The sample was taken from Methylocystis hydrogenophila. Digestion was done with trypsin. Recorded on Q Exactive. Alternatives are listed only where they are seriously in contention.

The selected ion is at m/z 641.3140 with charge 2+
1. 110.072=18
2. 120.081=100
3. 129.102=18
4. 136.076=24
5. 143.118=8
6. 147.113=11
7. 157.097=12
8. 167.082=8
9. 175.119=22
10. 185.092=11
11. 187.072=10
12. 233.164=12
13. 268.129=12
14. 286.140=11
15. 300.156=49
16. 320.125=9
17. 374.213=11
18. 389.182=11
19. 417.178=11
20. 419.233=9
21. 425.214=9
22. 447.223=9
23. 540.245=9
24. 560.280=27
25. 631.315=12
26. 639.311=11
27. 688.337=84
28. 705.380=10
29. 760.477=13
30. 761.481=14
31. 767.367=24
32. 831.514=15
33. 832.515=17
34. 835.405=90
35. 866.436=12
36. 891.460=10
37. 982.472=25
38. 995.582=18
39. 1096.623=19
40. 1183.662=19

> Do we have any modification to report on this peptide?
No reportable modification.

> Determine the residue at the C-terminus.
Arginine, symbol R.

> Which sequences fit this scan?
ADLFFGAGEAAGR - 99%

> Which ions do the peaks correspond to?
ion	m/z
immonium F	120.081
y1	175.119
b2	187.072
b3	300.156
y4	374.213
b4	447.223
y6	560.280
y7	631.315
y8	688.337
y9	835.405
y10	982.472

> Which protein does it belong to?
peptidoglycan lytic exotransglycosylase (F7D13_09315, A0ABX6EIG1, Methylocystis rosea), residues 336 to 348 (other genes whose proteins hold it: 1).

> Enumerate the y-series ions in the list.
y1, y4, y6, y7, y8, y9 and y10.

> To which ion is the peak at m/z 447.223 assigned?
Peak at m/z 447.223, assigned b4: the first 4 residues (ADLF), charge 1+.